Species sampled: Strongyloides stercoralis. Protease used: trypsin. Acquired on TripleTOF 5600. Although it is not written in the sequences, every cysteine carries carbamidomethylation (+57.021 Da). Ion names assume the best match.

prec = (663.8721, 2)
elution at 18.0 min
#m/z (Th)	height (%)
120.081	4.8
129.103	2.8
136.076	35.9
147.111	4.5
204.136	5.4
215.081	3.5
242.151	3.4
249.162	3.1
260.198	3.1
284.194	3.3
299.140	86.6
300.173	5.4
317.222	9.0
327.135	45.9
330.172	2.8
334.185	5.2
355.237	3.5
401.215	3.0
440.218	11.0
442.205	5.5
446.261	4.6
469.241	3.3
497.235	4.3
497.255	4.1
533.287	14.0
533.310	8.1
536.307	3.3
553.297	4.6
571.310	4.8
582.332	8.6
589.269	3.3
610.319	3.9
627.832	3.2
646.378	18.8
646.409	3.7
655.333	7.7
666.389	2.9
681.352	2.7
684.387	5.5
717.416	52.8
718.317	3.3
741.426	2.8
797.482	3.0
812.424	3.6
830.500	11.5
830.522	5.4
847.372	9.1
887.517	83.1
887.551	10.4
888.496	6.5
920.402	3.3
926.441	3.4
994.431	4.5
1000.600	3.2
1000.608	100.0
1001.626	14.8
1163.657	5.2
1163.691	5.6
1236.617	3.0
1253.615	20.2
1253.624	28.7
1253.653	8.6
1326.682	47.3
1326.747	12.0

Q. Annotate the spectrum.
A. [(147.111, "y1+ +K"), (204.136, "y2+ +G"), (317.222, "y3+ +L"), (446.261, "y4+ +E"), (533.287, "y5+ +S"), (646.378, "y6+ +L"), (717.416, "y7+ +A"), (830.500, "y8+ +L"), (887.517, "y9+ +G"), (1000.600, "y10+ +L"), (1163.657, "y11+ +Y"), (582.332, "y11++"), (327.135, "b2+ +YY"), (440.218, "b3+ +L"), (497.235, "b4+ +G"), (610.319, "b5+ +L"), (681.352, "b6+ +A"), (129.103, "y1-H2O+"), (299.140, "a2+"), (469.241, "a4+"), (242.151, "internal-GLA"), (284.194, "internal-LGL"), (136.076, "Imm-Y")]

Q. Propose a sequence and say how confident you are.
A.
1. YYLGLALSELGK, probability 0.99

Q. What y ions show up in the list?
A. y1, y2, y3, y4, y5, y6, y7, y8, y9, y10 and y11.